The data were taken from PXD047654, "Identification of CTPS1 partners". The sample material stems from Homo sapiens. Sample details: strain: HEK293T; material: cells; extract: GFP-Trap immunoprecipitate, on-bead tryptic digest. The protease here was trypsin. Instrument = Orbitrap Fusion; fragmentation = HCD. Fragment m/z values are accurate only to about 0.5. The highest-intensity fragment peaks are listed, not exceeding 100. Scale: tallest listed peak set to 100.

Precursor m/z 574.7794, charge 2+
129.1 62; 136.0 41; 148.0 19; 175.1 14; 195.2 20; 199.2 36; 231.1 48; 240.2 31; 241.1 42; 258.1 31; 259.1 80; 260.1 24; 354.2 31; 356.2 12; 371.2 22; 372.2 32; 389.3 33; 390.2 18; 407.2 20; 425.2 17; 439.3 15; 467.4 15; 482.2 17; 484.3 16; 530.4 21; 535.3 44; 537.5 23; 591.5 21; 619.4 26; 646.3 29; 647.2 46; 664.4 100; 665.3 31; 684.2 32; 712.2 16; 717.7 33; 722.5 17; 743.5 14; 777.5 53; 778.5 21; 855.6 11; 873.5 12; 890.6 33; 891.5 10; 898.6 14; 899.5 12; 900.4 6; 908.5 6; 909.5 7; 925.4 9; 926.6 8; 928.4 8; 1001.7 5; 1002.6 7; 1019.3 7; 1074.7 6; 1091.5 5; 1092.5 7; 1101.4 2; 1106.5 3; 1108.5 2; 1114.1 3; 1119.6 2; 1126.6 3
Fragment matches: 148.0: y1, 231.1: a2, 241.1: b2-H2O, 258.1: y2-H2O, 259.1: b2, 354.2: b3-H2O, 372.2: b3, 389.3: y6^2+, 407.2: y3, 535.3: y4, 646.3: y5-H2O, 664.4: y5, 665.3: y5 isotope, 777.5: y6, 778.5: y6 isotope, 855.6: b7-H2O, 873.5: b7, 890.6: y7, 891.5: y7 isotope, 1002.6: y8-NH3
ID: EELIEKMQE, probability 99%
PTMs: none
Elemental formula: C48H81N11O19S
Theoretical neutral mass: 1147.5431 Da
Precursor mass error: +1.0 ppm
Intensity explained: 49%
Backbone bonds with an ion: 7 of 8
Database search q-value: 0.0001
Protein match: Ribosomal protein uL24-like (RPL26L1, Q9UNX3)
Residues: 137-145
Taxon: Homo sapiens
Observed mass: 1147.544 Da
Order taken from the database: none